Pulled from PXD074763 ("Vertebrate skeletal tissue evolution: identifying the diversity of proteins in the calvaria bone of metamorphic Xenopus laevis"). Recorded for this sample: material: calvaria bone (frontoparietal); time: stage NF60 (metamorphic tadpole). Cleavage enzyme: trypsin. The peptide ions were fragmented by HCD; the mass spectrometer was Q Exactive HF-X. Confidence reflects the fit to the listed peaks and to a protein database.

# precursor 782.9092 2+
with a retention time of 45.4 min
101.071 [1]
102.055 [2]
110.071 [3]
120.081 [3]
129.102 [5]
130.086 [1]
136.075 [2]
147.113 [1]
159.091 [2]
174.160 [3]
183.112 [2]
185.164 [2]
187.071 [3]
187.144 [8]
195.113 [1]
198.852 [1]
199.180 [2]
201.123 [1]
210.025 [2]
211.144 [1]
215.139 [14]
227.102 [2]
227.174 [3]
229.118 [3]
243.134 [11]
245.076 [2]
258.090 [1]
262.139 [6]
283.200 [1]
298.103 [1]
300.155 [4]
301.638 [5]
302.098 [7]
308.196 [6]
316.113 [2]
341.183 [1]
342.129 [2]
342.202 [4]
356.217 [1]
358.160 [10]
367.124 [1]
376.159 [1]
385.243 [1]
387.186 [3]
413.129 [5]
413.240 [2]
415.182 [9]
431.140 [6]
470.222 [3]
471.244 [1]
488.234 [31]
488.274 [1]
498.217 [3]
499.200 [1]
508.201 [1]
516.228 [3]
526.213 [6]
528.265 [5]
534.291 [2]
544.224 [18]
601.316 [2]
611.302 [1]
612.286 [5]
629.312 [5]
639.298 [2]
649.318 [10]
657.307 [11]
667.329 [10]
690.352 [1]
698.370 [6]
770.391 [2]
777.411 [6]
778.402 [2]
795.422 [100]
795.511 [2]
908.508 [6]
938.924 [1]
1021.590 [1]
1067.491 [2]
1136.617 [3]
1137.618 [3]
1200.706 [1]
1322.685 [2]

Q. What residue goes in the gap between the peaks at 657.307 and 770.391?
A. Taking the difference yields 113.084, in agreement with leucine or isoleucine (L/I), residue mass 113.084.

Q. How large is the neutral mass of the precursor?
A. By the relation M = (m/z − 1.00728) × 2, M is 1563.804 Da.

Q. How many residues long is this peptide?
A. It contains 14 residues.

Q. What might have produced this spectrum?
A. IEDADLIPPLPEDK - confident, 99%

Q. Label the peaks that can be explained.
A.
imm. E	102.06
y1-H2O	129.10
y1-NH3	130.09
y1	147.11
int DA	187.07
int PP	195.11
int LI-CO	199.18
int DL-CO	201.12
int IP	211.14
a2	215.14
int PE	227.10
int LI	227.17
int DL	229.12
b2	243.13
int ED	245.08
y2	262.14
int EDA-H2O	298.10
int ADL	300.16
int DAD	302.10
int IPP	308.20
int EDA	316.11
int PED	342.13
int DLI	342.20
b3	358.16
int ADLI	413.24
int DADL	415.18
int EDAD	431.14
y4-H2O	470.22
y4	488.23
a5	516.23
b5-H2O	526.21
int PPLPE	534.29
b5	544.22
y5	601.32
a6	629.31
b6-H2O	639.30
int PPLPED	649.32
b6	657.31
y6	698.37
b7	770.39
y7-H2O	777.41
y7-NH3	778.40
y7	795.42
y8	908.51
y9	1021.59
y10	1136.62
y10 iso1	1137.62
y12	1322.69